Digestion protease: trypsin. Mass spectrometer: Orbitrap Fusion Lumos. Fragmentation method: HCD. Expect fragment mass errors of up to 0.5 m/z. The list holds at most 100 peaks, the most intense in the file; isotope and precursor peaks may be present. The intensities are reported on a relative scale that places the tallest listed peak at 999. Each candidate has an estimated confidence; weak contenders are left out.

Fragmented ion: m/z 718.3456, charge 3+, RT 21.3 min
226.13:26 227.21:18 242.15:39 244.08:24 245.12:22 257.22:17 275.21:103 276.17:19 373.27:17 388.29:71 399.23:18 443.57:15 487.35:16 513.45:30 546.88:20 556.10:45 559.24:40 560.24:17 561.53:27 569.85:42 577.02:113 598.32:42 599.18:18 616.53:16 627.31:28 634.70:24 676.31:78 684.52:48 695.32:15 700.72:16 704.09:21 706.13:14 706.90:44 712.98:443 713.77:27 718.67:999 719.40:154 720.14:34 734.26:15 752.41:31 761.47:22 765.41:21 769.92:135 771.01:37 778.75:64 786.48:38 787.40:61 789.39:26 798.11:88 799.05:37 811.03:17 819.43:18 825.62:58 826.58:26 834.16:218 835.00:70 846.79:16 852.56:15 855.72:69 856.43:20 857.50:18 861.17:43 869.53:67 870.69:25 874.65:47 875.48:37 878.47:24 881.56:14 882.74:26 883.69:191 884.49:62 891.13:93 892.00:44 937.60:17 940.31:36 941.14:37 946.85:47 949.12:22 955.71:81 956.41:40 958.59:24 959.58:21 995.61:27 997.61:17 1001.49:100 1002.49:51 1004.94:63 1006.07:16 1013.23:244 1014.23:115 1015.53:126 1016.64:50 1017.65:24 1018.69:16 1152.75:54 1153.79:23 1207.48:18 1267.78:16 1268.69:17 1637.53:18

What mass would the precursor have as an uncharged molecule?
The calculation (m/z − 1.00728) × 3 returns 2152.015 Da.

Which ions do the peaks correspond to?
275.21 -> y(2)+ +KK; 388.29 -> y(3)+ +I; 487.35 -> y(4)+ +V; 786.48 -> y(7)+ +GNQ; 958.59 -> y(9)+ +GD; 1015.53 -> y(10)+ +G; 1152.75 -> y(11)+ +H; 577.02 -> y(11)++; 1267.78 -> y(12)+ +D; 798.11 -> y(16)++; 855.72 -> y(17)++ +D; 891.13 -> y(18)++ +A; 955.71 -> y(19)++ +E; 1013.23 -> y(20)++ +D; 244.08 -> b(2)+ +KD; 373.27 -> b(3)+ +E; 559.24 -> b(5)+ +AD; 787.40 -> b(8)+ +GGN; 1001.49 -> b(10)+ +VD; 569.85 -> b(11)++ +H; 684.52 -> b(14)++ +GGD; 712.98 -> b(15)++ +G; 834.16 -> b(17)++ +NQ; 883.69 -> b(18)++ +V; 940.31 -> b(19)++ +I; 257.22 -> y(2)-H2O+; 226.13 -> b(2)-H2O+; 560.24 -> b(5)+ iso1; 1002.49 -> b(10)+ iso1; 1016.64 -> y(10)+ iso1; 1153.79 -> y(11)+ iso1

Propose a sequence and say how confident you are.
KDEADGGNVDHGGDGNQVIKK
Match confidence: very high

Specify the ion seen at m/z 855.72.
m/z 855.72 is y(17)++: the last 17 residues (DGGNVDHGGDGNQVIKK), charge 2+.